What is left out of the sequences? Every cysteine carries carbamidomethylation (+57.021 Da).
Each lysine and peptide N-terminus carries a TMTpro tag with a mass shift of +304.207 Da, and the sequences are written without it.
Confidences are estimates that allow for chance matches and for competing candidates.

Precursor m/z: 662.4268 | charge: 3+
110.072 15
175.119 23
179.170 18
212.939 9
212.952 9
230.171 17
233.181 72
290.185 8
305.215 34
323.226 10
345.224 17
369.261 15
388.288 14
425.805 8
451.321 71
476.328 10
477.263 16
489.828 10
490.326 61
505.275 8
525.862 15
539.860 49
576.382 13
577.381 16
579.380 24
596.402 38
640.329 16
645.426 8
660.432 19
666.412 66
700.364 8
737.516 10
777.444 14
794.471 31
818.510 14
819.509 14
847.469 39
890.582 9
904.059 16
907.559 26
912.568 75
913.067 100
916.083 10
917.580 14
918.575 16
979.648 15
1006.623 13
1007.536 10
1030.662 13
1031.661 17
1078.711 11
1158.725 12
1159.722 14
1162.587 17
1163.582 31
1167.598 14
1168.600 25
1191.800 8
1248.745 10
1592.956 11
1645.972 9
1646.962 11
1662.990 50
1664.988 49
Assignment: KLEVLQSQK, probability 99%
Formula: C71[13C]21H160N16[15N]6O24; Precursor mass error: +4.2 ppm; Explained intensity: 36%; Bonds covered: 8 of 8; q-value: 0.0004; Protein match: Tyrosine-protein phosphatase non-receptor type 6 (PTPN6, P29350); Location: 522-530; Protein's organism: Homo sapiens; Measured neutral mass: 1984.259 Da; Stretches of unproven order: none
Annotated peaks: 451.321 is y1, 579.380 is y2, 666.412 is y3, 794.471 is y4, 907.559 is y5, 1006.623 is y6, 1248.745 is y8, 737.516 is b1, 369.261 is b1++, 425.805 is b2++, 979.648 is b3, 490.326 is b3++, 1078.711 is b4, 539.860 is b4++, 1191.800 is b5, 596.402 is b5++, 660.432 is b6++, 777.444 is y4-NH3, 305.215 is intact tag

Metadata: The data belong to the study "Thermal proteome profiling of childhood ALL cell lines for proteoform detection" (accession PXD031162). The biological source of the sample is Homo sapiens. Sample conditions: material: cells; health: childhood B cell precursor acute lymphoblastic leukemia; extract: soluble protein after heat treatment; fraction: 55. Digestion protease: trypsin. How were the spectra acquired? On Q Exactive HF, using HCD.